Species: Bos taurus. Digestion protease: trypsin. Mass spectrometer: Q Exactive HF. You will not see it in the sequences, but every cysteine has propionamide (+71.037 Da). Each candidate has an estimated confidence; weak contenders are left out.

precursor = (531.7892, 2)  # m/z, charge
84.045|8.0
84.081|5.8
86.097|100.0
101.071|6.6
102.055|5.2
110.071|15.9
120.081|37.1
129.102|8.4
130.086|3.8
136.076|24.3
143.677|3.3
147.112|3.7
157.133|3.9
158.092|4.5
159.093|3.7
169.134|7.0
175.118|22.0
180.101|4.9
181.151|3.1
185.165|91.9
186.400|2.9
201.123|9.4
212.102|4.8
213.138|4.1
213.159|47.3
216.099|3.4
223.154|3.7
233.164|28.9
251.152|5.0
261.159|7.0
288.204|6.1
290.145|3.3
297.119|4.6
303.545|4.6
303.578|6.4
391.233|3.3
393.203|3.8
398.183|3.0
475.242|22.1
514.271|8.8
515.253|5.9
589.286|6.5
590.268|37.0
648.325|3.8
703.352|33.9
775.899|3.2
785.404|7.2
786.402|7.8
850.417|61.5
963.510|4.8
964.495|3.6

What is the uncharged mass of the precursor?
By the relation M = (m/z − 1.00728) × 2, M is 1061.564 Da.

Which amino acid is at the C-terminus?
Residue: arginine (R).

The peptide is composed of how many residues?
It contains 8 residues.

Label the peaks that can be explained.
175.12	y1
475.24	y3
590.27	y4
703.35	y5
850.42	y6
963.51	y7
213.16	b2
158.09	y1-NH3
185.17	a2
233.16	int. LF-CO
261.16	int. LF
86.10	imm L/I
120.08	imm F
159.09	imm W

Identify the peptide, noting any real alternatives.
VLFIDNWR (0.99)